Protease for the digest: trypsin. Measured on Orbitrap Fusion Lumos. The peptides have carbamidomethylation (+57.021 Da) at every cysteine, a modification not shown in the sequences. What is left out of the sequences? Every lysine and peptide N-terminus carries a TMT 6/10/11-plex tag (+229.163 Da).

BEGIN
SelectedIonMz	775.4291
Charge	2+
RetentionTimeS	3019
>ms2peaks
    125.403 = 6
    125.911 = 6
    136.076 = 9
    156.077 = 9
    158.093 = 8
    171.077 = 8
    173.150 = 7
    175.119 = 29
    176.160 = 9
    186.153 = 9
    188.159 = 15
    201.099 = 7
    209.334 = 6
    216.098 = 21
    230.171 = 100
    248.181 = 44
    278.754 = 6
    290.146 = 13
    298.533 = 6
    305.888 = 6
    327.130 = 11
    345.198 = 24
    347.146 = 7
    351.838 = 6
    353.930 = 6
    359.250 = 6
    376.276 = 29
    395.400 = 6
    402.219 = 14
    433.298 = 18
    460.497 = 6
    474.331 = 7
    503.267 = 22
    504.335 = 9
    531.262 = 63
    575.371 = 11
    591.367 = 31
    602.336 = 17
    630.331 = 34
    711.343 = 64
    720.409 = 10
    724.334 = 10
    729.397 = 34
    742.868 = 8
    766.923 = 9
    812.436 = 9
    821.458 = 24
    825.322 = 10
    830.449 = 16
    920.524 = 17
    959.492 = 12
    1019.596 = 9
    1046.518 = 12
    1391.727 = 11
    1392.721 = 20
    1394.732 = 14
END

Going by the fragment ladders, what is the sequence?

For the precursor at m/z 775.4291 in charge state 2+, the neutral mass is 1548.844 Da.

Here is the y series, read from the C-terminus and starting from water plus a proton (19.018):
y1 376.276: +357.258 = K(+229.16)
y2 504.335: +128.059 = Q
y3 591.367: +87.032 = S
y4 720.409: +129.042 = E
y5 821.458: +101.049 = T
y6 920.524: +99.066 = V
y7 1019.596: +99.072 = V
From the last y ion up to MH+: 530.25 = possibly D + W, after taking off the terminal +229.16

b ladder from the N-terminus, baseline proton = 1.007:
b1 345.198: +344.191 = D with the terminal +229.16
b2 402.219: +57.021 = G
b3 531.262: +129.043 = E
b4 630.331: +99.069 = V
b5 729.397: +99.066 = V
b6 830.449: +101.052 = T
b7 959.492: +129.043 = E
b8 1046.518: +87.026 = S
The gap from the last b ion to the whole peptide (MH+, less water) is 485.32, which corresponds to possibly K(+229.16) + Q

Record: peptide DGEVVTESQK, matched; mass 1548.840 Da, calculated.

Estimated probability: 0.99
Assigned peaks: 376.276 is y1+ | 504.335 is y2+ | 591.367 is y3+ | 720.409 is y4+ | 821.458 is y5+ | 920.524 is y6+ | 1019.596 is y7+ | 345.198 is b1+ | 402.219 is b2+ | 531.262 is b3+ | 630.331 is b4+ | 729.397 is b5+ | 830.449 is b6+ | 959.492 is b7+ | 1046.518 is b8+ | 359.250 is y1-NH3+ | 812.436 is b6-H2O+ | 503.267 is a3+ | 602.336 is a4+ | 216.098 is internal-SQ | 230.171 is whole tag